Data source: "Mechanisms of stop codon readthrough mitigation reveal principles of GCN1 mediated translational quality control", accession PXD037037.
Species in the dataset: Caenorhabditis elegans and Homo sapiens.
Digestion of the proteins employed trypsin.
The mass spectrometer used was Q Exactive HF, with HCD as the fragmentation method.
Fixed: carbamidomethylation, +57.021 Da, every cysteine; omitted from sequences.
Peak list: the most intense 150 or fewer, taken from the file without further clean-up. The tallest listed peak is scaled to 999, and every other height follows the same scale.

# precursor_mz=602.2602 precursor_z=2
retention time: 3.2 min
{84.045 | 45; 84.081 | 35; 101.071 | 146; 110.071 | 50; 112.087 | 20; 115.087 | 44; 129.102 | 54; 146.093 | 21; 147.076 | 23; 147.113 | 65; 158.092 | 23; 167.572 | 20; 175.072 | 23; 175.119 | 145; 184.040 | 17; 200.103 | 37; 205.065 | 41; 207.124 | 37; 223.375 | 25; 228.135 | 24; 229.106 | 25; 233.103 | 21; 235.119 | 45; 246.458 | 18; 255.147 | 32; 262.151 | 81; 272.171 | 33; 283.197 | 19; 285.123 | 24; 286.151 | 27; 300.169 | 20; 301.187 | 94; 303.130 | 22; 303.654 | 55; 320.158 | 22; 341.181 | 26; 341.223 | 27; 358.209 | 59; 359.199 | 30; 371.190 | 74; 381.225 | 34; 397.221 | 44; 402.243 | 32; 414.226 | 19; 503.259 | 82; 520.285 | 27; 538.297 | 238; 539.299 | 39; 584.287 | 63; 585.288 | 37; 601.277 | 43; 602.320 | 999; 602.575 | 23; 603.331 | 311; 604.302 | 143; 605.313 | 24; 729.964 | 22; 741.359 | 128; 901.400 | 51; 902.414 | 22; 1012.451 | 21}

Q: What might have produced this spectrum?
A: SSQCHTGSSPR [99%]

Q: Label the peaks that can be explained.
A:
m/z 101.071: imm. Q
m/z 175.119: y(1)
m/z 604.302: y(6)
m/z 741.359: y(7)
m/z 503.259: y(5)
m/z 371.190: y(7)(2+)
m/z 901.400: y(8)
m/z 110.071: imm. H
m/z 84.045: imm. Q-NH3
m/z 272.171: y(2)
m/z 255.147: y(2)-NH3
m/z 359.199: y(3)
m/z 285.123: b(3)-H2O
m/z 158.092: y(1)-NH3
m/z 147.076: a(2)
m/z 175.072: b(2)
m/z 303.130: b(3)
m/z 112.087: imm. R-NH3

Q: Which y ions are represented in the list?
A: y1, y2, y3, y5, y6, y7 and y8.

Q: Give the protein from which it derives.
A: NF-kappa-B-repressing factor (NKRF, O15226, Homo sapiens), residues 421 to 431.